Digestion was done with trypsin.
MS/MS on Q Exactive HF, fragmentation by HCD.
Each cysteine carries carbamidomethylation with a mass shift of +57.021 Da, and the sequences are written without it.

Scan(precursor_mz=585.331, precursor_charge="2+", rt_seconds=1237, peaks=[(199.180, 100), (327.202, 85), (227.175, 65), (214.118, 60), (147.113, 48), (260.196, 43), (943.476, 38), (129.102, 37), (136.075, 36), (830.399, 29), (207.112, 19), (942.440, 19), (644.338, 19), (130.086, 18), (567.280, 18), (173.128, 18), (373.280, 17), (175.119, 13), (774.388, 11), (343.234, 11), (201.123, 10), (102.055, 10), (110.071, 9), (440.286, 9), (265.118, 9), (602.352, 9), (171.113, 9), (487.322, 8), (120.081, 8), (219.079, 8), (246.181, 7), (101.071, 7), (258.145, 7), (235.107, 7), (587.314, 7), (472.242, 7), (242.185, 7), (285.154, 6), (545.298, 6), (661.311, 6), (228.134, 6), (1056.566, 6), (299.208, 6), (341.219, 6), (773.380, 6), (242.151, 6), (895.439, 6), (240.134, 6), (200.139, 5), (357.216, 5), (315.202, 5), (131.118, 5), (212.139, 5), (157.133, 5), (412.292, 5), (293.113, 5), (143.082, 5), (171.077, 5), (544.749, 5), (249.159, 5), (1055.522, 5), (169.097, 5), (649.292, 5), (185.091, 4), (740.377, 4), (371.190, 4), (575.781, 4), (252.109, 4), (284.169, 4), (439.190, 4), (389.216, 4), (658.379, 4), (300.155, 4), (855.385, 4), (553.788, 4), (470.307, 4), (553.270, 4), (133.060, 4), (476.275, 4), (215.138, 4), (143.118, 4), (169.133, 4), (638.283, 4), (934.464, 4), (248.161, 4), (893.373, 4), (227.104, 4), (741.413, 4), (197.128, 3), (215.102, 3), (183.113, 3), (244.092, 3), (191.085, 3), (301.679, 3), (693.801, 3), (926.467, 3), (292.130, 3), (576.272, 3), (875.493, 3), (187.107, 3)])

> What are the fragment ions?
147.113 y1, 389.216 y3, 587.314 y5, 644.338 y6, 773.380 y7, 830.399 y8, 943.476 y9, 472.242 y9²⁺, 1056.566 y10, 227.175 b2, 129.102 y1-H2O, 130.086 y1-NH3, 258.145 y2-NH3, 285.154 y5-H2O²⁺, 926.467 y9-NH3, 199.180 a2, 244.092 int GEG, 300.155 int LGE, 101.071 imm Q, 102.055 imm E

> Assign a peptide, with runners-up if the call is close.
1. ILLGEGPTNQK: 0.99

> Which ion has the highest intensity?
Identity of m/z 199.180: a2 - the first 2 residues (IL), charge 1+, minus CO.

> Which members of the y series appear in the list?
y1, y3, y5, y6, y7, y8, y9 and y10.